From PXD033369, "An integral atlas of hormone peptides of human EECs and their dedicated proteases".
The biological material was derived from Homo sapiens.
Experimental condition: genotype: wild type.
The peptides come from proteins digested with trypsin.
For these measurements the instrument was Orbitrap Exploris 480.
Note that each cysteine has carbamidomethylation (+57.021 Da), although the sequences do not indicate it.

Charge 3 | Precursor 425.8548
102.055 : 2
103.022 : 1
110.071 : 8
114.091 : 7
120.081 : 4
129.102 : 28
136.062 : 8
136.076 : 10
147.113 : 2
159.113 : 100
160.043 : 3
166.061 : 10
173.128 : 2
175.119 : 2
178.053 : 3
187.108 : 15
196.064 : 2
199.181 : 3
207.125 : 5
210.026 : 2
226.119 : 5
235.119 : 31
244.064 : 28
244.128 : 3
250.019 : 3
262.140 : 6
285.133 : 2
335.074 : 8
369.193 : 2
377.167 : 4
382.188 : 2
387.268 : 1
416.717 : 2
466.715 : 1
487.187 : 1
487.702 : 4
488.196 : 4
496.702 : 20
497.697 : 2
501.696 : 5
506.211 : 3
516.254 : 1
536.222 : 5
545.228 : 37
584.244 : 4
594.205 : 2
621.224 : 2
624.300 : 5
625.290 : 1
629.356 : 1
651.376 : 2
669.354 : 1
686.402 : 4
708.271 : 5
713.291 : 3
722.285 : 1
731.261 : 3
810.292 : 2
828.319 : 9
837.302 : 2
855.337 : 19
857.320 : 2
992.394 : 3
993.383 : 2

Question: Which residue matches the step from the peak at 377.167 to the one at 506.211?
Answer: The gap amounts to 129.044; the matching residue is glutamate (E) at residue mass 129.043.

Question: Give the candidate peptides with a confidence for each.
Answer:
1. SVPHFSDEDKD (0.99)

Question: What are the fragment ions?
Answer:
262.140,y2
377.167,y3
506.211,y4
708.271,y6
855.337,y7
992.394,y8
496.702,y8++
545.228,y9++
187.108,b2
244.128,y2-H2O
488.196,y4-H2O
536.222,y9-H2O++
159.113,a2
207.125,internal PH-CO
235.119,internal PH
285.133,internal HF
382.188,internal PHF
584.244,internal PHFSD
713.291,internal PHFSDE
102.055,immonium E
110.071,immonium H
120.081,immonium F

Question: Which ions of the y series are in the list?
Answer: y2, y3, y4, y6, y7, y8 and y9.